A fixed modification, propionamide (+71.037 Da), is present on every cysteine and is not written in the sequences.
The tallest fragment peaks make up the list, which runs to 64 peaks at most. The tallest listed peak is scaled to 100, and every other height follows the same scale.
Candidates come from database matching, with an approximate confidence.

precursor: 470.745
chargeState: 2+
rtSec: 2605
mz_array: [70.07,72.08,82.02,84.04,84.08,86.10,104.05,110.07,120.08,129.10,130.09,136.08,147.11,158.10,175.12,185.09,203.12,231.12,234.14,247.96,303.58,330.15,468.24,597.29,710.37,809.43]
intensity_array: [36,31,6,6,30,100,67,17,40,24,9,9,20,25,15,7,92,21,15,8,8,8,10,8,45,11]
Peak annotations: 147.11 y1; 234.14 y2; 468.24 y4; 597.29 y5; 710.37 y6; 809.43 y7; 231.12 b2; 129.10 y1-18; 130.09 y1-17; 203.12 a2; 72.08 Imm-V; 84.04 Imm-E-18; 84.08 Imm-K-17; 86.10 Imm-L/I; 104.05 Imm-M; 120.08 Imm-F
Best match: MVLESFSK
Chance of being right: 99%
Modifications: none
Formula: C42H69N9O13S
Matched intensity: 79%
Bonds covered: 6 of 7
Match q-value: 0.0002

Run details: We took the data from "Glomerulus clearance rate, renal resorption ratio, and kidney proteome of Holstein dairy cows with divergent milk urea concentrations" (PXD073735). Sample from Bos taurus. Recorded for this sample: strain: German Holstein; material: kidney cortex and medulla; medium: total mixed ration, 15% crude protein. Digestion of the proteins employed trypsin. Instrument for these spectra: Q Exactive HF.